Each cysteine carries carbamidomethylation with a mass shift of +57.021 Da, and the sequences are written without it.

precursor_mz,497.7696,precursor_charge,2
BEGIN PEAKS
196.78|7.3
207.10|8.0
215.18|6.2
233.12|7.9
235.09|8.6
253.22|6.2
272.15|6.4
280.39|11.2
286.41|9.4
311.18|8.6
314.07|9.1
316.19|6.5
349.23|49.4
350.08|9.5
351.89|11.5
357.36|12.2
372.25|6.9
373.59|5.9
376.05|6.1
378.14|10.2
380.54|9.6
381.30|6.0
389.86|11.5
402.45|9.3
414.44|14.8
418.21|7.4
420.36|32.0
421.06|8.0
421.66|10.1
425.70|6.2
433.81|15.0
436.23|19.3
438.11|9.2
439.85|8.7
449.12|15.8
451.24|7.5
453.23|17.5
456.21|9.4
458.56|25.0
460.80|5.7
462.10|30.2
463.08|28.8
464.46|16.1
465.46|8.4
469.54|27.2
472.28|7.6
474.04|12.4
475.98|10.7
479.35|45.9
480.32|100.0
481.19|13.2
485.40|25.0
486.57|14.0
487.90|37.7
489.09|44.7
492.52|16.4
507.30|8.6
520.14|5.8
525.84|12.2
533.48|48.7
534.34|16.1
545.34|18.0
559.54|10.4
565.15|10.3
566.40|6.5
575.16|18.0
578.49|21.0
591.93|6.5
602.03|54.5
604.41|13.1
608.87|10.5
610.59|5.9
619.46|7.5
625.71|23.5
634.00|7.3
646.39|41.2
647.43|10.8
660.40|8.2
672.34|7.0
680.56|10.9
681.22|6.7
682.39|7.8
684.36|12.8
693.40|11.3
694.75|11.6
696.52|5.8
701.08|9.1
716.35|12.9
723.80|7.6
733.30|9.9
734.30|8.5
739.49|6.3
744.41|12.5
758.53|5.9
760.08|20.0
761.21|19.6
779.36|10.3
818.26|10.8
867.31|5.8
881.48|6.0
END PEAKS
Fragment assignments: 349.23: y3+ or b3+; 533.48: y5+; 489.09: precursor-H2O++; 646.39: y6+; 420.36: y4+; 462.10: b4+ or y8++; 534.34: y5+ isotope; 716.35: b7-NH3+; 647.43: y6+ isotope; 733.30: b7+; 235.09: b2+; 207.10: a2+
Sequences that fit: {"AYNILASSR": "95%"}
Molecular formula: C43H71N13O14; Calculated monoisotopic mass: 993.5243 Da; Cleavages seen: 5 of 8; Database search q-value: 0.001

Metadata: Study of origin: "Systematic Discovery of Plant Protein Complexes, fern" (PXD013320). Sample origin: Ceratopteris richardii. Sample details: run type: fraction series; material: frond extract; extract: native extract, size exclusion chromatography. Cleavage enzyme: trypsin. Mass spectrometer: Orbitrap Fusion. Low-resolution MS/MS; allow 0.5 m/z on fragment masses.